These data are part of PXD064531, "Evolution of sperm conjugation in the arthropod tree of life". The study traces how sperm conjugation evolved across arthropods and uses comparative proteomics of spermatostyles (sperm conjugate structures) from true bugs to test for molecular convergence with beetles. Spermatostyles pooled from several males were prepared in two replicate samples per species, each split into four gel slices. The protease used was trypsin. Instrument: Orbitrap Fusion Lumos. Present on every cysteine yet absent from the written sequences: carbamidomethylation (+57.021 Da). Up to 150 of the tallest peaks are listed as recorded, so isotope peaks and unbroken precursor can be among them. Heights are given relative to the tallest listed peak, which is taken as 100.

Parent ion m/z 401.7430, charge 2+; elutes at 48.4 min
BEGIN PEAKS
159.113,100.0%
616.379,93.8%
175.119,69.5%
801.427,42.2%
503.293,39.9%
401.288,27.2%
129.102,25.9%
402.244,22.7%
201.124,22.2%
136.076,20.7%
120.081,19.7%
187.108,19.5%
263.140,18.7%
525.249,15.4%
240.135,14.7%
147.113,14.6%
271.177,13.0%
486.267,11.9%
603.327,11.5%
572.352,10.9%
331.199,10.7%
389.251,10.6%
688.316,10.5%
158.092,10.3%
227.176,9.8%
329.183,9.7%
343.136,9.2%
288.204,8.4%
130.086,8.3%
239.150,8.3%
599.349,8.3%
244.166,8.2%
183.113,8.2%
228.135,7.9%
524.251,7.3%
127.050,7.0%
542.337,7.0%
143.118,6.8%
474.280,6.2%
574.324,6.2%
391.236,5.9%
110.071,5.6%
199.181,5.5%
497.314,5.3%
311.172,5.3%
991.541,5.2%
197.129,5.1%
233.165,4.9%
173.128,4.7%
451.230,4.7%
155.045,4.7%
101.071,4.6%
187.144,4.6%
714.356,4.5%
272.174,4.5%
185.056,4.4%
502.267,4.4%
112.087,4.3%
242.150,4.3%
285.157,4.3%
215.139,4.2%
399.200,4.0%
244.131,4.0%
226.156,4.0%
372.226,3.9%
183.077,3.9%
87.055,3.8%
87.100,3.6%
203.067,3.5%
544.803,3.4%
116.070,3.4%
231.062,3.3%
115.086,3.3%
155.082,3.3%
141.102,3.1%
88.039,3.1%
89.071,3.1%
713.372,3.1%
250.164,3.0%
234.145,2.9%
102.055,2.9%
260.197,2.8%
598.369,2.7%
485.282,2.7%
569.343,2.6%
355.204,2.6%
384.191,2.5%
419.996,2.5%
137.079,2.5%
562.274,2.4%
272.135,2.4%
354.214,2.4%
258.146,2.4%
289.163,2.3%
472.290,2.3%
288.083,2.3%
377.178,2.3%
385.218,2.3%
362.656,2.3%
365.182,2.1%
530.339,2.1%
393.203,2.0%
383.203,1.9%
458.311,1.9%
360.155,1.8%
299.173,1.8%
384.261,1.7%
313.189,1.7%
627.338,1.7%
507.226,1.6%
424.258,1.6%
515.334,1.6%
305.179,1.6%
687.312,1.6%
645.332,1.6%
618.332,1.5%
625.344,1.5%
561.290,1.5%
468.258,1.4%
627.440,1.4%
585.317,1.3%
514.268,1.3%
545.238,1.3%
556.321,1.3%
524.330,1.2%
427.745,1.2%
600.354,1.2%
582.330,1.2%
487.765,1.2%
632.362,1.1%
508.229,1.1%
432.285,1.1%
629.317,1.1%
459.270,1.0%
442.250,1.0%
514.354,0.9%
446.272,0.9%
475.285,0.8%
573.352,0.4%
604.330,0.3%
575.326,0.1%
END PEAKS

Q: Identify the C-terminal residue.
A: Arginine [R].

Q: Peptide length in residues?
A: 7 residues long.

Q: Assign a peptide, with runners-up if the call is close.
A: SVLNTIR
Chance of being right: 0.98
Other candidates: -

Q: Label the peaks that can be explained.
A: 159.113 a_2, 616.379 y_5, 175.119 y_1, 503.293 y_4, 187.108 b_2, 271.177 y_2-NH3, 486.267 y_4-NH3, 389.251 y_3, 158.092 y_1-NH3, 329.183 internal LNT, 288.204 y_2, 599.349 y_5-NH3, 228.135 internal LN, 311.172 internal LNT-H2O, 197.129 internal TI-H2O, 187.144 internal TI-CO, 112.087 Imm-R-NH3, 215.139 internal TI, 372.226 y_3-NH3, 87.055 Imm-N, 598.369 y_5-H2O, 485.282 y_4-H2O, 600.354 y_5-NH3 iso1

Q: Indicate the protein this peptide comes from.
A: AAA+ ATPase domain-containing protein (g.40553, A0A1B6F8M3, Cuerna arida), residues 931 to 937 (other genes whose proteins hold it: 1).

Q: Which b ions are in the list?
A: b2.

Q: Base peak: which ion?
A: Ion a_2 is the peak at m/z 159.113: the first 2 residues (SV), charge 1+, minus CO.